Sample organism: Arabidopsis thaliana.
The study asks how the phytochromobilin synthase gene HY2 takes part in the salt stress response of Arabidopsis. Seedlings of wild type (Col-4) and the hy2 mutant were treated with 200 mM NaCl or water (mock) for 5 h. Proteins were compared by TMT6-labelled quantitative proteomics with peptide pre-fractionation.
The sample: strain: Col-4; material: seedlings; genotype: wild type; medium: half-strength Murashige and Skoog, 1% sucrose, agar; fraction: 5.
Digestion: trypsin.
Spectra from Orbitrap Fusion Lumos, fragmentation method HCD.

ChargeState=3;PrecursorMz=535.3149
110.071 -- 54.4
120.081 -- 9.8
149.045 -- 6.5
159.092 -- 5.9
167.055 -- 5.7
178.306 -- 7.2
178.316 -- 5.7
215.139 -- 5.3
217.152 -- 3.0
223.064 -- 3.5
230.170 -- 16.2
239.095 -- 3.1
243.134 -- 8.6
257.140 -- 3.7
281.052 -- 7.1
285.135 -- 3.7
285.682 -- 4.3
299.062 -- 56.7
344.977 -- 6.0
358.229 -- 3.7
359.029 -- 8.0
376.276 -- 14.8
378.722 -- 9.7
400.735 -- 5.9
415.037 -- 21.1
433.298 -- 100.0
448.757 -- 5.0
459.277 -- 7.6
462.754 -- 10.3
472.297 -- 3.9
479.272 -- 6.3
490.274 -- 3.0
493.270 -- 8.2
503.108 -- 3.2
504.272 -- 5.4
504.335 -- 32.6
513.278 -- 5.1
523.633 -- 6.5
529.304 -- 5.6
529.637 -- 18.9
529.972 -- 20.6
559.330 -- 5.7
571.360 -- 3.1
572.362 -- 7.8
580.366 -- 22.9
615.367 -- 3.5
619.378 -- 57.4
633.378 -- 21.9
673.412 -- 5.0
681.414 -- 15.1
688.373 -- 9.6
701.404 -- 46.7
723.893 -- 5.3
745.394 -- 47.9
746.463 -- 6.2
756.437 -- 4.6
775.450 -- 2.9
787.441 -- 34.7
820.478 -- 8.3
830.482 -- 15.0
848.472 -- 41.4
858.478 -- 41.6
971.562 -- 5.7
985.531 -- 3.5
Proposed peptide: (+229.16)-ELTN(+0.98)GILEAGK(+229.16) [98%]
Calculated monoisotopic mass: 1602.9234 Da
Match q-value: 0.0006
Observed mass: 1602.923 Da
Stretches of unproven order: E1-L2, T3-N4
Labelled peaks:
  217.152 y2^2+
  230.170 intact tag
  376.276 y1
  433.298 y2
  472.297 b2
  504.335 y3
  529.637 prec-NH3^3+
  529.972 prec-NH3^3+ M+1
  615.367 y4-H2O
  633.378 y4
  688.373 b4
  745.394 b5
  746.463 y5
  830.482 a6
  858.478 b6
  971.562 b7